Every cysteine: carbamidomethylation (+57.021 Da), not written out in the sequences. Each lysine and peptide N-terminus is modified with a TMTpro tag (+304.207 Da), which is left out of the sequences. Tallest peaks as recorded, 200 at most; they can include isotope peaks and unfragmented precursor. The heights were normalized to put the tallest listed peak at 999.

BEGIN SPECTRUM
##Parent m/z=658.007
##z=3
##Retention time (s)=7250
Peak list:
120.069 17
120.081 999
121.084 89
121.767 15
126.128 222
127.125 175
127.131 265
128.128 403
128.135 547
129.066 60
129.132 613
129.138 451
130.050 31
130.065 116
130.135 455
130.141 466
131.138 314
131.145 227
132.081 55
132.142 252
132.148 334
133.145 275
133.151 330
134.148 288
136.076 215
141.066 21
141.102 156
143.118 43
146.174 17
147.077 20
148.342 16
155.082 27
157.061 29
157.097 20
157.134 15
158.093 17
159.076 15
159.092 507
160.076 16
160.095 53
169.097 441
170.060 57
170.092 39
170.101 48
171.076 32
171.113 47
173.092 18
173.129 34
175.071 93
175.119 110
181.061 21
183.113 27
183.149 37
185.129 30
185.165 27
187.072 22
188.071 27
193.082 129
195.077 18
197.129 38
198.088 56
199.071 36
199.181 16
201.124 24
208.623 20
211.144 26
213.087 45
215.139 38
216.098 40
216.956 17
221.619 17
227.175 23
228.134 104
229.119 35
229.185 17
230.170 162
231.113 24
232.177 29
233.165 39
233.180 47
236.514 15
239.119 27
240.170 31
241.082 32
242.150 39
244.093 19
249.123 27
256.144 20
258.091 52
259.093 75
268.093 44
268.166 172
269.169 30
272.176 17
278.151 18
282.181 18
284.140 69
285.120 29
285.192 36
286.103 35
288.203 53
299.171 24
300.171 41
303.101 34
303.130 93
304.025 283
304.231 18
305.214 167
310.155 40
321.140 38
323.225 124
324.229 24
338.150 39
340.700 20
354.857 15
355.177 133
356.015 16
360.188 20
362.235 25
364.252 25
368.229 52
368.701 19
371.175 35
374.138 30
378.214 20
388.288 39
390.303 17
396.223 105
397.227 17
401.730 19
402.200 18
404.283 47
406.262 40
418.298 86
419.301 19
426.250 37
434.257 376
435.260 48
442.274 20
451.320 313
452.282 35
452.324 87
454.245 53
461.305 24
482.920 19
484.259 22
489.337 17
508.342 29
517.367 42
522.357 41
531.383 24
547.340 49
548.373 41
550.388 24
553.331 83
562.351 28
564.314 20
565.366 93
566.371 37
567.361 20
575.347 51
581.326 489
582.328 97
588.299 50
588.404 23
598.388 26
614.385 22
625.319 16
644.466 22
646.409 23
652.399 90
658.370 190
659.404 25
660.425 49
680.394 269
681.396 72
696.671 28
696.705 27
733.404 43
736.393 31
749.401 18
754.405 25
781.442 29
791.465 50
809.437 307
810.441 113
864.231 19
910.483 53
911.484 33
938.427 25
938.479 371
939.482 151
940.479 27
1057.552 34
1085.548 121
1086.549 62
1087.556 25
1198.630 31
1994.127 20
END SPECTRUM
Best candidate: EFVEEFIWPAVQSS (very strong, 99%)
Formula: C87[13C]7H135N17[15N]2O27; Calculated mass: 1970.9950 Da; Matched intensity: 71%; Bonds covered: 10 of 13; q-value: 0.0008; Protein's organism: Rattus norvegicus; Measured neutral mass: 1970.999 Da; Cleavage: one end was not made by the enzyme; Stretches of unproven order: P9-V11
Annotation: 120.081 immonium F, 121.084 immonium F isotope, 126.128 reporter ion, 127.125 reporter ion, 127.131 reporter ion, 128.128 reporter ion, 128.135 reporter ion, 129.132 reporter ion, 129.138 reporter ion, 130.135 reporter ion, 130.141 reporter ion, 131.138 reporter ion, 131.145 reporter ion, 132.142 reporter ion, 132.148 reporter ion, 133.145 reporter ion, 133.151 reporter ion, 134.148 reporter ion, 141.102 internal-PA-CO, 143.118 internal-AV-CO, 159.092 immonium W, 160.095 immonium W isotope, 169.097 internal-PA, 170.101 internal-PA isotope, 171.113 internal-AV, 175.071 y2-H2O, 193.082 y2, 198.088 internal-QS-H2O, 201.124 internal-VE-CO, 216.098 internal-QS, 228.134 internal-VQ, 229.119 internal-VE, 241.082 internal-EE-H2O, 256.144 internal-WP-CO, 259.093 internal-EE, 268.166 internal-PAV, 269.169 internal-PAV isotope, 272.176 internal-IW-CO, 284.140 internal-WP, 299.171 internal-AVQ, 300.171 internal-IW, 303.130 y3-H2O, 305.214 intact tag, 321.140 y3, 355.177 internal-WPA, 396.223 internal-PAVQ, 397.227 internal-PAVQ isotope, 402.200 y4-H2O, 406.262 a1, 434.257 b1, 435.260 b1 isotope, 454.245 internal-WPAV, 553.331 a2, 581.326 b2, 582.328 b2 isotope, 588.299 y6, 652.399 a3, 680.394 b3, 681.396 b3 isotope, 781.442 a4, 809.437 b4, 810.441 b4 isotope, 910.483 a5, 911.484 a5 isotope, 938.479 b5, 939.482 b5 isotope, 940.479 b5 2nd isotope, 1057.552 a6, 1085.548 b6, 1086.549 b6 isotope, 1087.556 b6 2nd isotope, 1198.630 b7

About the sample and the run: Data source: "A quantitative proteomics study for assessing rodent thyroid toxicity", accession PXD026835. Organism(s): Rattus norvegicus. Conditions of this sample: strain: Wistar (RjHan:WI), male; material: liver; fraction: 1. The sample was digested using trypsin. Fragment spectra were generated by HCD and measured on Q Exactive HF.